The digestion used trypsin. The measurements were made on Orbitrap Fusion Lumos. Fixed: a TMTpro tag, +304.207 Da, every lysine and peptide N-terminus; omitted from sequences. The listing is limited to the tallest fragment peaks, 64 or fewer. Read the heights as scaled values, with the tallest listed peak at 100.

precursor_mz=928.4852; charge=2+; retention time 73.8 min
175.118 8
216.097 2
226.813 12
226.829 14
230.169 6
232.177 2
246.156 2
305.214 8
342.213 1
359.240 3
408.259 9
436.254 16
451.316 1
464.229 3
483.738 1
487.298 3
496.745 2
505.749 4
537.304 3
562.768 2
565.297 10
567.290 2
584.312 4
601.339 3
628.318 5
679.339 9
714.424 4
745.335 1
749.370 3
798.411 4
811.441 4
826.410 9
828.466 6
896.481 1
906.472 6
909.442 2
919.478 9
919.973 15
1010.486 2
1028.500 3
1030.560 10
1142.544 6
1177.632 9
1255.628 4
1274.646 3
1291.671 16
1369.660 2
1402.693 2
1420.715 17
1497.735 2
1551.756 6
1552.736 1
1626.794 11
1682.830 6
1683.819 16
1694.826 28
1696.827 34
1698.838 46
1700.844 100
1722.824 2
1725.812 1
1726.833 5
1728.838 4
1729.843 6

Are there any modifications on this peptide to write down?
No, none to report.

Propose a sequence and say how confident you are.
{"MENFTTNLNQLAR": 0.99}

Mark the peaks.
  175.118 y1
  246.156 y2
  305.214 cleaved tag
  342.213 y3-17
  359.240 y3
  408.259 a1
  436.254 b1
  487.298 y4
  537.304 a2
  565.297 b2
  584.312 y5-17
  601.339 y5
  679.339 b3
  714.424 y6
  798.411 a4
  811.441 y7-17
  826.410 b4
  828.466 y7
  909.442 b5-18
  919.478 parent-18^2
  919.973 parent-17^2
  1010.486 b6-18
  1028.500 b6
  1030.560 y9
  1142.544 b7
  1177.632 y10
  1255.628 b8
  1274.646 y11-17
  1291.671 y11
  1369.660 b9
  1402.693 y12-18
  1420.715 y12
  1497.735 b10

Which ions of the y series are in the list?
y1, y2, y3, y4, y5, y6, y7, y9, y10, y11 and y12.